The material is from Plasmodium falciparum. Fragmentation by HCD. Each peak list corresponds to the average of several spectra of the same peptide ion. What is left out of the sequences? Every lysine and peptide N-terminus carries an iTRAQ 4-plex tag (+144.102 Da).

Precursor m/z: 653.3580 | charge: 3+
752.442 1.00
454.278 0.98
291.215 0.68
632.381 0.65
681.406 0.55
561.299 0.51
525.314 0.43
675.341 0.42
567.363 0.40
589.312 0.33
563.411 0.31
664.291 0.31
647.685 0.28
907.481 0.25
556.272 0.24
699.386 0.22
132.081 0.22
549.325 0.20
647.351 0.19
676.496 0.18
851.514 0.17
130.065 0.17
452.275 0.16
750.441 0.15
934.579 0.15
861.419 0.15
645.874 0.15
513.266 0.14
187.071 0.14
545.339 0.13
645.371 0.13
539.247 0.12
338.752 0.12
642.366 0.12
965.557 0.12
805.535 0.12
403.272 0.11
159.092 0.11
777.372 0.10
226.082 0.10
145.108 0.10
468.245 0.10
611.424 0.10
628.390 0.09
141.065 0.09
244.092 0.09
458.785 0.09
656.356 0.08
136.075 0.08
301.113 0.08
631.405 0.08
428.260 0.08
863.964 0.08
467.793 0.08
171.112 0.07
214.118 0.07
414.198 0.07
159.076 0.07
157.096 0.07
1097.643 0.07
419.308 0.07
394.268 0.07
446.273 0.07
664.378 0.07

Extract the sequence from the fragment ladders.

Neutral mass 1957.052 Da (precursor m/z 653.3580, 3+).

From a start of water plus a proton (19.018), the y ions read from the C-terminal end:
y1 291.215: +272.197 = K(+144.10)
y2 563.411: +272.196 = K(+144.10)
y3 676.496: +113.085 = L/I
y4 805.535: +129.039 = E
y5 934.579: +129.044 = E
y6 1097.643: +163.064 = Y
Subtract the last y ion from the whole peptide (MH+): 860.42 = a gap, not read here

b series, read from the N-terminus, beginning at a proton (1.007):
b? 446.273: +445.266 = a gap, not read here
b? 561.299: +115.026 = D
b? 675.341: +114.042 = N
b? 861.419: +186.078 = W

Reading, N- to C-terminus: [445.266 Da]DNWYEELKK (unresolved stretches are given as masses). I and L are not distinguished.

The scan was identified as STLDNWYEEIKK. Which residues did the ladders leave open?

445.266 = [+144.1021]-STL (calculated 445.266)
The whole peptide comes to 1957.052 Da, against 1957.052 measured.

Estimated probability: 99%
Interpreted peaks: 136.075 [immonium Y], 145.108 [tag ion], 159.092 [immonium W], 291.215 [y1], 338.752 [y3++], 394.268 [y4-H2O++], 403.272 [y4++], 428.260 [b3-H2O], 446.273 [b3], 458.785 [y5-H2O++], 467.793 [y5++], 549.325 [y6++], 561.299 [b4], 563.411 [y2], 642.366 [y7++], 647.351 [p-H2O+++], 647.685 [p-NH3+++], 675.341 [b5], 676.496 [y3], 699.386 [y8++], 805.535 [y4], 861.419 [b6], 863.964 [y11++], 934.579 [y5], 1097.643 [y6]